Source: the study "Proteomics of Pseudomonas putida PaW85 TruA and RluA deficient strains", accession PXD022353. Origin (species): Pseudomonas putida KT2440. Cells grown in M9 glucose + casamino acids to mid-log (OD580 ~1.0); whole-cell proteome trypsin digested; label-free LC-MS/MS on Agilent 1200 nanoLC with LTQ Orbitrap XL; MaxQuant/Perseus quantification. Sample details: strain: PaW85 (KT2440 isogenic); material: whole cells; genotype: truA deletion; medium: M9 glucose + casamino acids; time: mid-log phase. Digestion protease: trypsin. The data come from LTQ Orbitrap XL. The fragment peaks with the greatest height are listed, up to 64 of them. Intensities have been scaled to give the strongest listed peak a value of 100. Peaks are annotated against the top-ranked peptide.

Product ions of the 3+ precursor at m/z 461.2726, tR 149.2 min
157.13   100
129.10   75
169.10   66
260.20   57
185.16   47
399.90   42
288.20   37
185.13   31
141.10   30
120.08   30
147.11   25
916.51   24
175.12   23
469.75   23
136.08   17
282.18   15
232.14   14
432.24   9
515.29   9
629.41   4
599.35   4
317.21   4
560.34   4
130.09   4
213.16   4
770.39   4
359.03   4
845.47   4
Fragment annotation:
- y1 +K, 147.11
- y2 +L, 260.20
- y4 +GD, 432.24
- y5 +K, 560.34
- y8 +DAV, 845.47
- y9 +A, 916.51
- y10++ +I, 515.29
- y12++ +PA, 599.35
- y12+++, 399.90
- b2 +AL, 185.13
- b3 +P, 282.18
- y1-H2O, 129.10
- y1-NH3, 130.09
- a2, 157.13
- int(PA-CO), 141.10
- int(PA), 169.10
Assignment: ALPAIADAVKGDLK
Probability correct: 0.75
Close rivals: ALPAIADAVKGDIK - 0.25
The sequence fits with Ile and with Leu.